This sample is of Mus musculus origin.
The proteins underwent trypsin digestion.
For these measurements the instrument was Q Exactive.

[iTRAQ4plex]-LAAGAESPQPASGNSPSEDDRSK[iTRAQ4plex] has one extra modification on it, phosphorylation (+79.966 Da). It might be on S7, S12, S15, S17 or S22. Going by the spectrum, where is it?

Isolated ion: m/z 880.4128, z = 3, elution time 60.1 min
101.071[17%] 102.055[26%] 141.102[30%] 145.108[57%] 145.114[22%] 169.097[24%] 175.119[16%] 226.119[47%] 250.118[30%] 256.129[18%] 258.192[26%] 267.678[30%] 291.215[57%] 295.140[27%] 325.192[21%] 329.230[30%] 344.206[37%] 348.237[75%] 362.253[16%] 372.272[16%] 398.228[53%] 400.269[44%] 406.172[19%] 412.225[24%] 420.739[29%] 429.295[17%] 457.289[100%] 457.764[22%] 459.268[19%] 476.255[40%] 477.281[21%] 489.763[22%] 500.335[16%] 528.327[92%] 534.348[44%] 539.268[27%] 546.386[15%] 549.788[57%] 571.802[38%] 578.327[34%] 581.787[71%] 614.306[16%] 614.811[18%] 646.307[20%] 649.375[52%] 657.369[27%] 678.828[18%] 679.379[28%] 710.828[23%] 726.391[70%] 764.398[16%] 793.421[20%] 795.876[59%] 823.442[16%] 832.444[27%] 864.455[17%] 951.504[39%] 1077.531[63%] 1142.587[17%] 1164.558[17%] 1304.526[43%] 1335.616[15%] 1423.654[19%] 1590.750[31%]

The site turns out to be S7: [iTRAQ4plex]-LAAGAES[Phospho]PQPASGNSPSEDDRSK[iTRAQ4plex]. For y14^2 at 795.876 and y14 at 1590.750, S7 gives a match and placement on S12 gives none. The ion evidence from y14^2 at 795.876, y9 at 1164.558 and y14 at 1590.750 matches a modified S7 and not a modification on S15. A fit to y14^2 at 795.876, y8 at 1077.531 and y14 at 1590.750 is obtained with S7 and not with S17.

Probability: 99%
Interpreted peaks: 101.071: imm Q | 102.055: imm E | 141.102: internal-PA-CO | 145.108: whole tag | 169.097: internal-PA | 226.119: internal-PQ | 256.129: internal-PAS | 258.192: b1 | 267.678: y3^2 | 291.215: y1 | 325.192: y4^2 | 329.230: b2 | 372.272: a3 | 400.269: b3 | 429.295: a4 | 457.289: b4 | 528.327: b5 | 534.348: y3 | 539.268: y8^2 | 649.375: y4 | 657.369: b6 | 726.391: b7-H3PO4 | 764.398: y5 | 795.876: y14^2 | 823.442: b8-H3PO4 | 951.504: b9-H3PO4 | 1077.531: y8 | 1164.558: y9 | 1335.616: y11 | 1590.750: y14